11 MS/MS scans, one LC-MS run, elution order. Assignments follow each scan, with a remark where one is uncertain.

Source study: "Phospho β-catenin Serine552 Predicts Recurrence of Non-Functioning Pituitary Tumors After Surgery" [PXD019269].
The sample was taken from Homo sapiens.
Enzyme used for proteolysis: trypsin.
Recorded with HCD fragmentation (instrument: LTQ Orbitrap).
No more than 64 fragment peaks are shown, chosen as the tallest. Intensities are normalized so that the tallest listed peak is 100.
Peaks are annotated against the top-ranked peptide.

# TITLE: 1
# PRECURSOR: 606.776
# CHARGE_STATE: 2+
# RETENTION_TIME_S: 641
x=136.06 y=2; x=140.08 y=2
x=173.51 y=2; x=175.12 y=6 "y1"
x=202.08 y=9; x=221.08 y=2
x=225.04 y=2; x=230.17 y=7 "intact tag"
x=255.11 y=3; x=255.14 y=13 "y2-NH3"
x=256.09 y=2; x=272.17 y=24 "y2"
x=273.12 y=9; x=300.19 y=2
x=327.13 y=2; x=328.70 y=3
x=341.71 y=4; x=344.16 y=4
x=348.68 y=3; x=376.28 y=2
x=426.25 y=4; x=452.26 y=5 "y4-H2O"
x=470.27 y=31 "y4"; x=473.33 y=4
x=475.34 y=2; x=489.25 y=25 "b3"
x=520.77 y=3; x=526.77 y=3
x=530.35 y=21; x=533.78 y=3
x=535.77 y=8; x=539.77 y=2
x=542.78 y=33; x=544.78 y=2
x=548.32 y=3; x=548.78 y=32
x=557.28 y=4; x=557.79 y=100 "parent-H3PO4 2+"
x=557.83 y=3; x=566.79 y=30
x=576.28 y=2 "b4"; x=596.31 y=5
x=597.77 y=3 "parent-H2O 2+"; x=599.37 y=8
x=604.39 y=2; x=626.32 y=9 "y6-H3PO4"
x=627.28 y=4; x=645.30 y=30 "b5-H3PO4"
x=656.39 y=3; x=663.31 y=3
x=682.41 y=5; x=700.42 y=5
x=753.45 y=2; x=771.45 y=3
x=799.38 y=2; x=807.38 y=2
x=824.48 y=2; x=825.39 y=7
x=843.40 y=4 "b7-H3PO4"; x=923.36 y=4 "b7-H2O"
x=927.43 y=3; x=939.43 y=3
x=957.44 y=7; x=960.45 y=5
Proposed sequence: (+229.16)-GSDSS(+79.97)PTPR
P(correct): 0.95
Also possible: none
Formula: C43[13C]4H79N13[15N]O21P
Intensity explained: 48%
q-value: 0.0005
Taxon: Homo sapiens
Order not fixed by the main ion series: G1-D3, P6-T7

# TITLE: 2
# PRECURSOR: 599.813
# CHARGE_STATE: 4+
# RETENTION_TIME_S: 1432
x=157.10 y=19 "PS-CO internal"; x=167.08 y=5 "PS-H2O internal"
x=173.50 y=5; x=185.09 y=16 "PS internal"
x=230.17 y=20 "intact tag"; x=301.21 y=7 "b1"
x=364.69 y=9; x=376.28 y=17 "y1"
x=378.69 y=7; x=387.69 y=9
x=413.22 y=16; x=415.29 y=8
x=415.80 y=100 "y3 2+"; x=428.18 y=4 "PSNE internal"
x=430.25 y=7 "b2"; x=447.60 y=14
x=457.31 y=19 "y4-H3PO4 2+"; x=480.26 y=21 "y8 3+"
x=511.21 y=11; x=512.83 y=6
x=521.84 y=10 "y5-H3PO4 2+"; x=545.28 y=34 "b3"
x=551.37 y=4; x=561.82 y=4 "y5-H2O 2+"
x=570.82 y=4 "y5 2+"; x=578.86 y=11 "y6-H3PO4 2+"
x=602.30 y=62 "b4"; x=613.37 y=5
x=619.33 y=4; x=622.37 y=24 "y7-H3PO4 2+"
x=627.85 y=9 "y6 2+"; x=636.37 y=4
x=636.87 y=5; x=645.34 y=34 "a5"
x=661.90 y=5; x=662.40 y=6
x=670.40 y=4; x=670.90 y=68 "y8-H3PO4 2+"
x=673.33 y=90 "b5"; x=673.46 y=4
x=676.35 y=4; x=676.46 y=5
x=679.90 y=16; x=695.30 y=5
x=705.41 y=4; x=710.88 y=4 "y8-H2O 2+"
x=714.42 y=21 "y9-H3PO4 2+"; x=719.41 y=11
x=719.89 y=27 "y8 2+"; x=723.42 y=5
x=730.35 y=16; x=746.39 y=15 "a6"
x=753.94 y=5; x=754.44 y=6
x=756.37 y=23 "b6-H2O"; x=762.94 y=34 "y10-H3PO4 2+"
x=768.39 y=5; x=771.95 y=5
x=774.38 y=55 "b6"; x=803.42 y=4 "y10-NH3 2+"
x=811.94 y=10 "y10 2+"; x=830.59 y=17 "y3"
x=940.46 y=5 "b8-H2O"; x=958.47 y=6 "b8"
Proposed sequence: (+229.16)-AEDGATPSPSNET(+79.97)PK(+229.16)K(+229.16)
P(correct): 0.99
Also possible: none
Formula: C91[13C]12H170N22[15N]3O37P
Intensity explained: 79%
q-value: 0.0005
Taxon: Homo sapiens
Order not fixed by the main ion series: P7-S8, P9-S10, E12-T13, P14-K15

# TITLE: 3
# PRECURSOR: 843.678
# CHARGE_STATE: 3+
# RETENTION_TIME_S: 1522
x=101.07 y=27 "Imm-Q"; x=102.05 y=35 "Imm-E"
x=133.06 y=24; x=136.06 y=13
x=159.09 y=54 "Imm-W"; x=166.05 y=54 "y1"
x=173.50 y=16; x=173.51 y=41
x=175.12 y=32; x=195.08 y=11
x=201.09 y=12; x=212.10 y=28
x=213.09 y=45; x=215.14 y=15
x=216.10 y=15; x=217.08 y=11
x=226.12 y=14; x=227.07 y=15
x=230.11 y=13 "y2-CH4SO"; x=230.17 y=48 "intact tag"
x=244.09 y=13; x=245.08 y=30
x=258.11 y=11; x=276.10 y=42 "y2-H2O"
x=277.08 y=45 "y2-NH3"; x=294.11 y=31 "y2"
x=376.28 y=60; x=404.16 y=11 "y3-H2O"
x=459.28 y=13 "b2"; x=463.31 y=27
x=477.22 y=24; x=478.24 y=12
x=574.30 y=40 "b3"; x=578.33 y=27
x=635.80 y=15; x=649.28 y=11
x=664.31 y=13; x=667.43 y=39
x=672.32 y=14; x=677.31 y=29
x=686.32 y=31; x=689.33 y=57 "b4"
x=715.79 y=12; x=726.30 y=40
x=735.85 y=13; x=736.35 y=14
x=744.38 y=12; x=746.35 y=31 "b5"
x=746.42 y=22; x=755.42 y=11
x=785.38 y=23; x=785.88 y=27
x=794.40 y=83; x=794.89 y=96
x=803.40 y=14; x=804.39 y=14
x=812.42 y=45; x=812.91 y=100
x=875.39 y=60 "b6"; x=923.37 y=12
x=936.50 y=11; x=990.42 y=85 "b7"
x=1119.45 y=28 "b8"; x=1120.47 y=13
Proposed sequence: (+229.16)-TQDDGEDENNTWNGNSTQQM(+15.99)
P(correct): 0.90
Also possible: none
Formula: C96[13C]4H150N29[15N]O45S
Intensity explained: 36%
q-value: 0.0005
Taxon: Homo sapiens
Order not fixed by the main ion series: T1-Q2, N9-Q18

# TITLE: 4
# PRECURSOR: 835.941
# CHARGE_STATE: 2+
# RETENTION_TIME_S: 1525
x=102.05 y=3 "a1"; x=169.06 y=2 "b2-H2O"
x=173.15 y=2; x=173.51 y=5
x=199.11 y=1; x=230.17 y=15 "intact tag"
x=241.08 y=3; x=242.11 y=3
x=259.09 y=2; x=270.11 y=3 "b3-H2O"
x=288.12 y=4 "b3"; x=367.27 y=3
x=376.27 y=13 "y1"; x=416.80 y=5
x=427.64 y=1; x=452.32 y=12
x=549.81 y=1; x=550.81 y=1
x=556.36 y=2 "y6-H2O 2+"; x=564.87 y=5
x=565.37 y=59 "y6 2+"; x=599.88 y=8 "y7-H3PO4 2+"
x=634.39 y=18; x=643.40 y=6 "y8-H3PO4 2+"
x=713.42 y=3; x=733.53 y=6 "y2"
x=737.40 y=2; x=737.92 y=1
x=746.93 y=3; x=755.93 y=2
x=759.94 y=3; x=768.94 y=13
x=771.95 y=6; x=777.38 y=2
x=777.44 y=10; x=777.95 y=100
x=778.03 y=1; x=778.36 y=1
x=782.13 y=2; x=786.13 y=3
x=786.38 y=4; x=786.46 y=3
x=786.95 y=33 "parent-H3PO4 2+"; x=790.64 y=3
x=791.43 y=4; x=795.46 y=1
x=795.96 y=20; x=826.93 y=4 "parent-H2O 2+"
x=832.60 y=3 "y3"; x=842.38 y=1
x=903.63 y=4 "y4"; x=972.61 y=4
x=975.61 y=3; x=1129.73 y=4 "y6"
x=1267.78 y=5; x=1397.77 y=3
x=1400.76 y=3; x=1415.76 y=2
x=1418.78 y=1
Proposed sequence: (+42.01)-SGTSS(+79.97)PEAVK(+229.16)K(+229.16)
P(correct): 0.98
Also possible: none
Formula: C63[13C]8H122N15[15N]2O26P
Intensity explained: 38%
Taxon: Homo sapiens
Order not fixed by the main ion series: S1-T3, S4-S5, P6-E7

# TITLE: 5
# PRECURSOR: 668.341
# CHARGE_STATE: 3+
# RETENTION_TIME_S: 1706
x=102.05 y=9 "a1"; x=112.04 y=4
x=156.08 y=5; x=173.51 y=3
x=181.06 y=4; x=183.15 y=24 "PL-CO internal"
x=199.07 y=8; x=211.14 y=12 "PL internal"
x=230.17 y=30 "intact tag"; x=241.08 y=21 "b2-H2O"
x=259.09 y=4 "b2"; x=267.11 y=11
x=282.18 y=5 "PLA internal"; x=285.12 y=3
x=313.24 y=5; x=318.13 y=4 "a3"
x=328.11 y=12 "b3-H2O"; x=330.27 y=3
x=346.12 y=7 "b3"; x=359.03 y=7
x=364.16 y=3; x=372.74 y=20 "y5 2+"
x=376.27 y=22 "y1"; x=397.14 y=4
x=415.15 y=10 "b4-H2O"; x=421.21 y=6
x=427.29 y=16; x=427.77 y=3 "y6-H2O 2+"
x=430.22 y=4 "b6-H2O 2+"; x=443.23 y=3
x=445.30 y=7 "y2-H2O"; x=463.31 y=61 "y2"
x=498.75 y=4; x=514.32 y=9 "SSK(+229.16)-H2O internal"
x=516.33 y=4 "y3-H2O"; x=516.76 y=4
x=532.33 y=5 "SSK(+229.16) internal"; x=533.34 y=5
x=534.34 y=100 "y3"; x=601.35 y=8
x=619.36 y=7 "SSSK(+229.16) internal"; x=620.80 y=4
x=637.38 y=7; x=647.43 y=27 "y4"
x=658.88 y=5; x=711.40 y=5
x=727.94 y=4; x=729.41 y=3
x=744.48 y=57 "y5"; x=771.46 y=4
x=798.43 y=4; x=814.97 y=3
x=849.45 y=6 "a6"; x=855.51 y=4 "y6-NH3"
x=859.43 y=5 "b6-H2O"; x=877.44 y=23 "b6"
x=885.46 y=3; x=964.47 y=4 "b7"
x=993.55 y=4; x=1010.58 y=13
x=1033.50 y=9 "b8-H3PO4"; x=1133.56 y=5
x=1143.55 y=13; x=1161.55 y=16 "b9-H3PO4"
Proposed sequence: (+42.01)-SESSSK(+229.16)SS(+79.97)QPLASK(+229.16)
P(correct): 0.75
Also possible: (+42.01)-SESS(+79.97)SK(+229.16)SSQPLASK(+229.16), probability 0.10; (+42.01)-SESSSK(+229.16)S(+79.97)SQPLASK(+229.16), probability 0.05
Too few site-determining ions to place the modification firmly.
Taxon: Homo sapiens

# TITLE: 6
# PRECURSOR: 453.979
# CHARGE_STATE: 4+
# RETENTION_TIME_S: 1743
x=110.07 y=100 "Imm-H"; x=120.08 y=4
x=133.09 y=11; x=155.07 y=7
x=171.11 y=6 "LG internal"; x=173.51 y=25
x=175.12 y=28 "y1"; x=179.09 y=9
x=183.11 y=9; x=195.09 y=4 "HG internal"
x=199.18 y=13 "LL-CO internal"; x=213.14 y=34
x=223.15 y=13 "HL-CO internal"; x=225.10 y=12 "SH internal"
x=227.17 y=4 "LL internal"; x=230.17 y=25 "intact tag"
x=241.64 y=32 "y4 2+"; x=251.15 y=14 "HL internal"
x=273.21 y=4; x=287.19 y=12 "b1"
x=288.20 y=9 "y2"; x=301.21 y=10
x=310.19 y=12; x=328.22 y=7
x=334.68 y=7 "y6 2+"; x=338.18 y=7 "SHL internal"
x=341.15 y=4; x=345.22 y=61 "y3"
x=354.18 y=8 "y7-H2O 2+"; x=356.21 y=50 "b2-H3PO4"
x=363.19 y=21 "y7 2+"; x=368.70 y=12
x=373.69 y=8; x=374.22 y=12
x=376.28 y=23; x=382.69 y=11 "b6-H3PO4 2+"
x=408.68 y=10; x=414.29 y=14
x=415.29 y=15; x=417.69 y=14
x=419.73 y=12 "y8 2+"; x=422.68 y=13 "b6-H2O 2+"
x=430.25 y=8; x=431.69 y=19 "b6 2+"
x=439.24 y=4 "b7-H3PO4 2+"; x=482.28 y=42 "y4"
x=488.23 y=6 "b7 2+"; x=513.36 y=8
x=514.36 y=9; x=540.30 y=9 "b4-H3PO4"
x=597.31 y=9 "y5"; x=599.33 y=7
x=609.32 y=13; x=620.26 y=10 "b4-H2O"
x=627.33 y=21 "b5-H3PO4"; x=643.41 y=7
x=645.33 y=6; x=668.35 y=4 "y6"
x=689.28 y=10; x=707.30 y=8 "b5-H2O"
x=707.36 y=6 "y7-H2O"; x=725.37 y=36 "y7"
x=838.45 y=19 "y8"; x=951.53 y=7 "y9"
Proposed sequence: (+229.16)-GS(+79.97)PSSHLLGADHGLR
P(correct): 0.85
Also possible: (+229.16)-GSPS(+79.97)SHLLGADHGLR, probability 0.10
Too few site-determining ions to place the modification firmly.
Formula: C71[13C]4H123N23[15N]O26P
Intensity explained: 68%
Taxon: Homo sapiens
Order not fixed by the main ion series: S2-H6

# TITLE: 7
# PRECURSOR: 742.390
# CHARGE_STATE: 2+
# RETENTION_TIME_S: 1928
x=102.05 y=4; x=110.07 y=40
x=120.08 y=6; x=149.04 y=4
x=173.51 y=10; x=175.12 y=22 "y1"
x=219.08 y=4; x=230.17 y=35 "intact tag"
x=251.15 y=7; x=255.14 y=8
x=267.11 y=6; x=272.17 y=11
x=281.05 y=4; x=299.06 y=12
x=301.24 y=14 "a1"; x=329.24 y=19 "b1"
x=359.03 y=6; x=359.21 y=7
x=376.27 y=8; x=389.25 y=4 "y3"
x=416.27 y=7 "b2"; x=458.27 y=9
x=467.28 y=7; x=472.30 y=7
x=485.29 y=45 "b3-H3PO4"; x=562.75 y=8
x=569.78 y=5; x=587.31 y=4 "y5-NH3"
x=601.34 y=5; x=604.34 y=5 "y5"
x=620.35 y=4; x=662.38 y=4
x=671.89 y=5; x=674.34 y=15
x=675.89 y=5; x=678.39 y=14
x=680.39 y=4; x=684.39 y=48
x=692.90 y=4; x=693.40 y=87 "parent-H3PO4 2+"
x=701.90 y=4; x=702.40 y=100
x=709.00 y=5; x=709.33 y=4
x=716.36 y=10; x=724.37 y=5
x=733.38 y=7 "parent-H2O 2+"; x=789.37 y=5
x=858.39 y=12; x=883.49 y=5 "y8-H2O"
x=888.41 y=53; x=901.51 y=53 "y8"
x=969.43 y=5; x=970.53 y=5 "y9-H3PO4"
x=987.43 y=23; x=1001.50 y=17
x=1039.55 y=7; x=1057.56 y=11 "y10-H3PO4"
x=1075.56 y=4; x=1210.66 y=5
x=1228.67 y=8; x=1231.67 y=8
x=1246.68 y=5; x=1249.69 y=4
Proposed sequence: (+229.16)-VSS(+79.97)PTVNTTLR
P(correct): 0.99
Also possible: none
Formula: C57[13C]4H108N16[15N]O23P
Intensity explained: 36%
Taxon: Homo sapiens
Order not fixed by the main ion series: P4-V6, N7-T8, T9-L10

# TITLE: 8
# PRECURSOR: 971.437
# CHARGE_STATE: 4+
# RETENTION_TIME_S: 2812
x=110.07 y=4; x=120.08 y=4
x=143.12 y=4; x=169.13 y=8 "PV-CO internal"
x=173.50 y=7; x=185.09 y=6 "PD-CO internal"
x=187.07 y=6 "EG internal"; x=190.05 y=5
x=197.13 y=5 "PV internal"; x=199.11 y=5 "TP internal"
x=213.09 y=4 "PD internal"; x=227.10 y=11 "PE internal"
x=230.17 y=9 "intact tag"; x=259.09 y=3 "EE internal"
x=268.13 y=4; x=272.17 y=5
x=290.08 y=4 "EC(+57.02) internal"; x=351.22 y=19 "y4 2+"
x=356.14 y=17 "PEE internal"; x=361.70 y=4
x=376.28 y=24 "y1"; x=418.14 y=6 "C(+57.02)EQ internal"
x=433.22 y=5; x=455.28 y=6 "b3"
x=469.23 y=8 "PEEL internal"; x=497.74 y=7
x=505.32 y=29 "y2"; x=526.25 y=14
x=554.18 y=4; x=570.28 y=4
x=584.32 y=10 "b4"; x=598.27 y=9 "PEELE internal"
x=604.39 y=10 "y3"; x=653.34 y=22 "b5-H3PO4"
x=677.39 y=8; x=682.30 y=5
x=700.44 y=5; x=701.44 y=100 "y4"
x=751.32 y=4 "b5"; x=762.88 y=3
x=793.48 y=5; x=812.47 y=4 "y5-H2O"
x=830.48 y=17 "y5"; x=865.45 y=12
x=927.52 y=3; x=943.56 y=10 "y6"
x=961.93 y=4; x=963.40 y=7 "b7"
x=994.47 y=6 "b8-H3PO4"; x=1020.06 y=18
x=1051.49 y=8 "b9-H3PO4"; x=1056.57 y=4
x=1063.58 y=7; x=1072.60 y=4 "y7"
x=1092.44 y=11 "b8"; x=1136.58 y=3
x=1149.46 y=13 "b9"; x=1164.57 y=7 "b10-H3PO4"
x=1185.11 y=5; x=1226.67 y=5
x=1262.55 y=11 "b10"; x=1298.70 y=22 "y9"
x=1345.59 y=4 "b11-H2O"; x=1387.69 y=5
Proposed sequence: (+229.16)-GPAES(+79.97)PDEGITTTEGEGEC(+57.02)EQTPEELEPVEK(+229.16)
P(correct): 0.99
Also possible: none
Formula: C153[13C]8H255N36[15N]2O68PS
Intensity explained: 73%
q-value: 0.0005
Taxon: Homo sapiens
Order not fixed by the main ion series: G1-A3, P6-D7, T11-T22, P23-E24

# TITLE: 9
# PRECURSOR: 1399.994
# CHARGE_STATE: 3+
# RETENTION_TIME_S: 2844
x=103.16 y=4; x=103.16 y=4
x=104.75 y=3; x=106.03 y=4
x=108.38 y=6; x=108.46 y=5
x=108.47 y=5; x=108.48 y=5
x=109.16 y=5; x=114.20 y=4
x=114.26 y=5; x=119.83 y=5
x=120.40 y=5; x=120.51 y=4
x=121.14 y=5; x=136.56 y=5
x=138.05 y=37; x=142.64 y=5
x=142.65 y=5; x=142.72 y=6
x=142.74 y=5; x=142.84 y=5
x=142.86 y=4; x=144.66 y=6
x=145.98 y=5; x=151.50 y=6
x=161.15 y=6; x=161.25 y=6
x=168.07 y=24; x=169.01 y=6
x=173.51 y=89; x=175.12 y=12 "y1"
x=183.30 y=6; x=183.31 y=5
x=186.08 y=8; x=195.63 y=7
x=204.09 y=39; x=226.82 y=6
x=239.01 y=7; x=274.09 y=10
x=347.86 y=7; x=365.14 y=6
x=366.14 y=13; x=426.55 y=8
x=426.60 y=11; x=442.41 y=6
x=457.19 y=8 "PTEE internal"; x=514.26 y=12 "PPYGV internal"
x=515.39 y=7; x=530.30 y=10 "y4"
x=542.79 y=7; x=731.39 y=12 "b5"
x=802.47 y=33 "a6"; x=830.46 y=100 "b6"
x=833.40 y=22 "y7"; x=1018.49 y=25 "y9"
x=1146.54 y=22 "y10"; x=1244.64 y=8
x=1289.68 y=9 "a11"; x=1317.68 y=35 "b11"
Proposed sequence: (+229.16)-SPPYGVPTTSTPYEGPTEEPFSSGGGGSVQGQSSEQLNR
P(correct): 0.60
Also possible: none

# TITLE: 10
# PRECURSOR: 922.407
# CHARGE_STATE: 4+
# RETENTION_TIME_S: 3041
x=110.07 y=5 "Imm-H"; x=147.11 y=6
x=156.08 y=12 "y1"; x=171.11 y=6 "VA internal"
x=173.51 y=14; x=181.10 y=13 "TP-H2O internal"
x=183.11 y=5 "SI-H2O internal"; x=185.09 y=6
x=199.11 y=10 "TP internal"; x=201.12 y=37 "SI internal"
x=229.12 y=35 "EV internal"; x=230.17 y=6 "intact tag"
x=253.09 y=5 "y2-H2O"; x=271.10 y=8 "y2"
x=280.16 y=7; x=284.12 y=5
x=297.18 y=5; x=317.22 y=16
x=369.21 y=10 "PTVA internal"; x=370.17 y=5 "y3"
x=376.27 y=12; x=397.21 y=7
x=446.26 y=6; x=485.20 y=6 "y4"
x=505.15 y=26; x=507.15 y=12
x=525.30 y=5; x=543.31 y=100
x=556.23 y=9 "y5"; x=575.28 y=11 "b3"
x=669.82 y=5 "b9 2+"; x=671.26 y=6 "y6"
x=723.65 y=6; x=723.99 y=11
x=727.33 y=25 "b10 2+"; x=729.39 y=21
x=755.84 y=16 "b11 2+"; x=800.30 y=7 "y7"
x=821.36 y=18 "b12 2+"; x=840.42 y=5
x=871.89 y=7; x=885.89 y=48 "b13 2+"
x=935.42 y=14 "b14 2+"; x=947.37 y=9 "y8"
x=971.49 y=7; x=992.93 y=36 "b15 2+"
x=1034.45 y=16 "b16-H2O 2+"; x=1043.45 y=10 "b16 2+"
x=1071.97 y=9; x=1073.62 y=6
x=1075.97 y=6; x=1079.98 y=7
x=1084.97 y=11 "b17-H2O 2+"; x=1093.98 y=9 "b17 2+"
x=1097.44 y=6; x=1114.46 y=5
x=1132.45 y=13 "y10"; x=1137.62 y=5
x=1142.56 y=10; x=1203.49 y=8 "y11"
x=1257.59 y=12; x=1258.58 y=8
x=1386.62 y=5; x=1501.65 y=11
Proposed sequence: (+229.16)-TEDSIRDYEDGMEVDTTPTVAGQFEDADVDH
P(correct): 0.99
Also possible: none
Formula: C151[13C]4H233N38[15N]O63S
Intensity explained: 54%
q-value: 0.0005
Taxon: Homo sapiens
Order not fixed by the main ion series: T1-D3, S4-E9, P18-V20, G22-Q23

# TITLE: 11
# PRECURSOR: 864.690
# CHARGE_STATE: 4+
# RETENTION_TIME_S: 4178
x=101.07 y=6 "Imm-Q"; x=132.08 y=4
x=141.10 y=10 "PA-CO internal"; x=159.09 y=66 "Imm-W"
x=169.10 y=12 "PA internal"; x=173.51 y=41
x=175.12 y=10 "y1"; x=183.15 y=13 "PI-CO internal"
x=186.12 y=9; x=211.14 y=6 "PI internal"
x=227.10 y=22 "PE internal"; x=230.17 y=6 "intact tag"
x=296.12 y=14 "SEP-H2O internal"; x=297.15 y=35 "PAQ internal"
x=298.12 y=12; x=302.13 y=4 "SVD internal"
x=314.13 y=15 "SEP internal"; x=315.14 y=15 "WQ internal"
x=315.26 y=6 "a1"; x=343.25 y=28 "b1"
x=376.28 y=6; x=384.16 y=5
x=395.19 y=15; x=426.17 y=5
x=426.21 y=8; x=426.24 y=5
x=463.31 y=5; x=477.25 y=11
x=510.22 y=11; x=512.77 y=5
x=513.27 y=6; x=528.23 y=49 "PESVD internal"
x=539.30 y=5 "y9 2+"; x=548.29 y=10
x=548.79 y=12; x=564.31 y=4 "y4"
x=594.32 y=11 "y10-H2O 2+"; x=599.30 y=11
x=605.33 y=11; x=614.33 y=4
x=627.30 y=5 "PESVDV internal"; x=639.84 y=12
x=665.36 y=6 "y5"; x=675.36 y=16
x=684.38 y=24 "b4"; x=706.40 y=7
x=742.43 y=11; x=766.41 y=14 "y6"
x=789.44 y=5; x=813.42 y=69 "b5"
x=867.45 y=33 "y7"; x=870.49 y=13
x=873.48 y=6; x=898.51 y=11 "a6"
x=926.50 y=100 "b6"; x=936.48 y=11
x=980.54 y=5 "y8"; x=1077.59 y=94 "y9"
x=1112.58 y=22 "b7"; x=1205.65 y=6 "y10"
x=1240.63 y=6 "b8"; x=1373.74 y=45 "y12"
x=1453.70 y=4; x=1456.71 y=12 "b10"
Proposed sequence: (+229.16)-IPEDEIWQSEPESVDVPAQPITTTFLER
P(correct): 0.99
Also possible: none
Formula: C152[13C]4H240N35[15N]O52
Intensity explained: 74%
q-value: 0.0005
Taxon: Homo sapiens
Order not fixed by the main ion series: P2-D4, S9-E10, P11-V16, P17-A18, F25-E27